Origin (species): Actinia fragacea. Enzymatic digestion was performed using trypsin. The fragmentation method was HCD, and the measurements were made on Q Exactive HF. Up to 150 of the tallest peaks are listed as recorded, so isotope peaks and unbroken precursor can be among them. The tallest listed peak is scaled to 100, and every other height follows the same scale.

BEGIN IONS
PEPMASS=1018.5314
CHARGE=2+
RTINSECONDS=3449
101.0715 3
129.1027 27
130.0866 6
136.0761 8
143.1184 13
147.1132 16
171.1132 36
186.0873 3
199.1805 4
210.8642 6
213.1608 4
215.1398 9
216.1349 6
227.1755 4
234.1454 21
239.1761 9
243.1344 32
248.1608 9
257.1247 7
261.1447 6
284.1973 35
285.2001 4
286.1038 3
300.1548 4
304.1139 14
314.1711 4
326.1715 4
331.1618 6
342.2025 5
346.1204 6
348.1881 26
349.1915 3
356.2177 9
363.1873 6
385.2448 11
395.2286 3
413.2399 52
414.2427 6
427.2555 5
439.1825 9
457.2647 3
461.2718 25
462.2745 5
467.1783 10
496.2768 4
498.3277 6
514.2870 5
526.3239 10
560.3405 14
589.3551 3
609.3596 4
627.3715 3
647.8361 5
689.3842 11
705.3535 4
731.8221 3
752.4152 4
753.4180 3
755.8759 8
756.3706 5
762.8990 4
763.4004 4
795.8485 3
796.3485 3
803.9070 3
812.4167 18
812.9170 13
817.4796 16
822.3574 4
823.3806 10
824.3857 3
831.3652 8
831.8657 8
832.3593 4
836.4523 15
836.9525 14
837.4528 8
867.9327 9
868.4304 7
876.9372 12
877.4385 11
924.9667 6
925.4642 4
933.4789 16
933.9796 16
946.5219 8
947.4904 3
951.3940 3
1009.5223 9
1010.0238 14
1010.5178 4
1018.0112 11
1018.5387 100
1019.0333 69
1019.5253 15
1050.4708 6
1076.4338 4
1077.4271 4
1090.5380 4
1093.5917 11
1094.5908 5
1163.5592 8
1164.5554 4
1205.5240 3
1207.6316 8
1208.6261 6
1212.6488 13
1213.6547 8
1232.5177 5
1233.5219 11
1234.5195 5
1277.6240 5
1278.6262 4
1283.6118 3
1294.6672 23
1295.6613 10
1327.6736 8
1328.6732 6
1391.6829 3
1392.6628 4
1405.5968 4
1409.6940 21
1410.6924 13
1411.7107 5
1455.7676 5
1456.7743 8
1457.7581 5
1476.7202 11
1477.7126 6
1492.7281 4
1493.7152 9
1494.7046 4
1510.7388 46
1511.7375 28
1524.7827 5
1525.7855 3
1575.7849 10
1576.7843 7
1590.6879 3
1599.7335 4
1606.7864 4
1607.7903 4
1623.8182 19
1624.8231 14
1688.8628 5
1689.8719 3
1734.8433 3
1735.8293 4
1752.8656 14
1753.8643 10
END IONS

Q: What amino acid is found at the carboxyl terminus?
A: Lysine [K].

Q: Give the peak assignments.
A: 147.1132 y1 +K, 234.1454 y2 +S, 348.1881 y3 +N, 461.2718 y4 +L, 560.3405 y5 +V, 689.3842 y6 +E, 817.4796 y7 +K, 946.5219 y8 +E, 1093.5917 y9 +F, 1207.6316 y10 +N, 1294.6672 y11 +S, 647.8361 y11²⁺, 1409.6940 y12 +D, 705.3535 y12²⁺, 1510.7388 y13 +T, 755.8759 y13²⁺, 1623.8182 y14 +L, 812.4167 y14²⁺, 1752.8656 y15 +E, 876.9372 y15²⁺, 933.4789 y16²⁺ +I, 171.1132 b2 +AV, 284.1973 b3 +I, 413.2399 b4 +E, 526.3239 b5 +L, 627.3715 b6 +T, 1090.5380 b10, 1476.7202 b13 +EKE, 1575.7849 b14 +V, 1688.8628 b15 +L, 129.1027 y1-H2O, 130.0866 y1-NH3, 216.1349 y2-H2O, 331.1618 y3-NH3, 1391.6829 y12-H2O, 1392.6628 y12-NH3, 1492.7281 y13-H2O, 1493.7152 y13-NH3, 1606.7864 y14-NH3, 803.9070 y14-NH3²⁺, 1734.8433 y15-H2O, 1735.8293 y15-NH3, 867.9327 y15-H2O²⁺, 924.9667 y16-NH3²⁺, 395.2286 b4-H2O, 609.3596 b6-H2O, 143.1184 a2, 385.2448 a4, 498.3277 a5, 1009.5223 precursor-H2O²⁺, 1010.0238 precursor-NH3²⁺, 1018.5387 precursor²⁺, 213.1608 VI internal, 215.1398 LT internal, 243.1344 IE internal, 286.1038 TDS-H2O internal, 304.1139 TDS internal, 342.2025 VIE internal, 356.2177 IEL internal, 457.2647 IELT internal, 285.2001 b3 isotope, 349.1915 y3 isotope, 414.2427 b4 isotope, 462.2745 y4 isotope, 756.3706 y13²⁺ isotope, 812.9170 y14²⁺ isotope, 868.4304 y15-H2O²⁺ isotope, 877.4385 y15²⁺ isotope, 925.4642 y16-NH3²⁺ isotope, 933.9796 y16²⁺ isotope, 1010.5178 precursor-NH3²⁺ isotope, 1019.0333 precursor²⁺ isotope, 1094.5908 y9 isotope, 1208.6261 y10 isotope, 1295.6613 y11 isotope, 1410.6924 y12 isotope, 1477.7126 b13 isotope, 1511.7375 y13 isotope, 1576.7843 b14 isotope, 1607.7903 y14-NH3 isotope, 1624.8231 y14 isotope, 1689.8719 b15 isotope, 1753.8643 y15 isotope

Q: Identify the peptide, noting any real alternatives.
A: AVIELTDSNFEKEVLNSK
Certainty: high, 99%

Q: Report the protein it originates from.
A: protein disulfide-isomerase (LOC116298807, A0A6P8I3T1, Actinia tenebrosa), residues 158 to 175.

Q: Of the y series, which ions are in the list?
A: y1, y2, y3, y4, y5, y6, y7, y8, y9, y10, y11, y12, y13, y14, y15 and y16.